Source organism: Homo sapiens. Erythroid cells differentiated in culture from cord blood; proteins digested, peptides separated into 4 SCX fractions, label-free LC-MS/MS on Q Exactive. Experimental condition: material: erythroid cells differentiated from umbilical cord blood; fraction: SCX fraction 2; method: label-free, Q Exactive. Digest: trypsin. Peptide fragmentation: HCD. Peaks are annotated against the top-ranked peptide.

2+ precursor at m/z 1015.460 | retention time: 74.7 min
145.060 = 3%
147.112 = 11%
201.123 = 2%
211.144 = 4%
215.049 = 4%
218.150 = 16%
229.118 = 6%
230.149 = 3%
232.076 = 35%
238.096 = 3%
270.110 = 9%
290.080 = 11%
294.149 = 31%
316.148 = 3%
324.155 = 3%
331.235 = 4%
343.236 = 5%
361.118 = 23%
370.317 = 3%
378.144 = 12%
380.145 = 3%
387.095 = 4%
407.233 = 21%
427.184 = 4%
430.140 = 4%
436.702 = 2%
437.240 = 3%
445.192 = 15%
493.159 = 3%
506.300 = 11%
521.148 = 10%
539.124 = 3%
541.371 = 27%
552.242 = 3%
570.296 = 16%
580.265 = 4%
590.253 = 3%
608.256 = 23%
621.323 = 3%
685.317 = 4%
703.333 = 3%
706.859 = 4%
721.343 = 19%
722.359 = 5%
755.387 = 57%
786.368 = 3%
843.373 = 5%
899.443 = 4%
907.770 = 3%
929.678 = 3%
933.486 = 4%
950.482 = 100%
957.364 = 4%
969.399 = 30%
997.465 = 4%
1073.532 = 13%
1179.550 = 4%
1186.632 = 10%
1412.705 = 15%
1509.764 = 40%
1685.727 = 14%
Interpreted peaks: [(147.112, "y1 +K"), (218.150, "y2 +A"), (331.235, "y3 +I"), (541.371, "y5 +PL"), (1073.532, "y9"), (1412.705, "y12 +PEL"), (706.859, "y12(2+)"), (1509.764, "y13 +P"), (755.387, "y13(2+)"), (232.076, "b2 +AC(cam)"), (361.118, "b3 +E"), (521.148, "b4 +C(cam)"), (201.123, "y2-17"), (324.155, "int. PPE"), (437.240, "int. PPEL")]
Best hit: AC(cam)EC(cam)PPELC(cam)EQDPLIAK 0.99
Theoretical neutral mass: 2028.8955 Da; Matched intensity: 38%; Source protein: 1-phosphatidylinositol 4,5-bisphosphate phosphodiesterase beta-2 (PLCB2, Q00722); Protein positions: 1161-1177; Protein's organism: Homo sapiens; Observed mass: 2028.905 Da